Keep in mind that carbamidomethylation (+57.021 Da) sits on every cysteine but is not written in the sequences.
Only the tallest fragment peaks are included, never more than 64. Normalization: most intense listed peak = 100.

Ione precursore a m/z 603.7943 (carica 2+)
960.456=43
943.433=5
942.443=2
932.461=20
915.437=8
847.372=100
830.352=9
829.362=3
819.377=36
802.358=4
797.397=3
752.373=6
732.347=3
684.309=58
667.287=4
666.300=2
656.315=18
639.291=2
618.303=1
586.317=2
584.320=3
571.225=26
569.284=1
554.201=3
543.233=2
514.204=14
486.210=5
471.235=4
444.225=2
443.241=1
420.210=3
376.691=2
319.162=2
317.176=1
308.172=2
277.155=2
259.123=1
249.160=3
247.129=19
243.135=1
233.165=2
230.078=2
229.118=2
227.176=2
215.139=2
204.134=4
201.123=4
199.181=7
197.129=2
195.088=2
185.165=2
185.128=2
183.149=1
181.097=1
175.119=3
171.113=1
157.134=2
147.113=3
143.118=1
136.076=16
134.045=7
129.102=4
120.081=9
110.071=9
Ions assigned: 134.045: y1, 247.129: y2, 230.078: b2, 514.204: b4, 571.225: b5, 684.309: b6, 847.372: b7, 960.456: b8, 229.118: y2-H2O, 554.201: b5-NH3, 666.300: b6-H2O, 667.287: b6-NH3, 829.362: b7-H2O, 830.352: b7-NH3, 942.443: b8-H2O, 943.433: b8-NH3, 486.210: a4, 543.233: a5, 656.315: a6, 819.377: a7, 932.461: a8, 143.118: internal-GL-CO, 171.113: internal-GL, 195.088: internal-HG, 199.181: internal-LL-CO, 227.176: internal-LL, 249.160: internal-LY-CO, 277.155: internal-LY, 308.172: internal-HGL, 471.235: internal-HGLY, 110.071: immonium H, 120.081: immonium F, 136.076: immonium Y
Leading candidate: DNFHGLYLLD
ID confidence: 0.99
Calculated monoisotopic mass: 1205.5717 Da
Precursor error: +2.0 ppm
Explained intensity: 85%
Bond coverage: 7 of 9
Observed mass: 1205.574 Da
Cleavage: one end was not made by the enzyme
Order not shown by the fragments: D1-N2, F3-H4

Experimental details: Proteolysis was carried out with trypsin. Spectra were acquired on Orbitrap Exploris 480.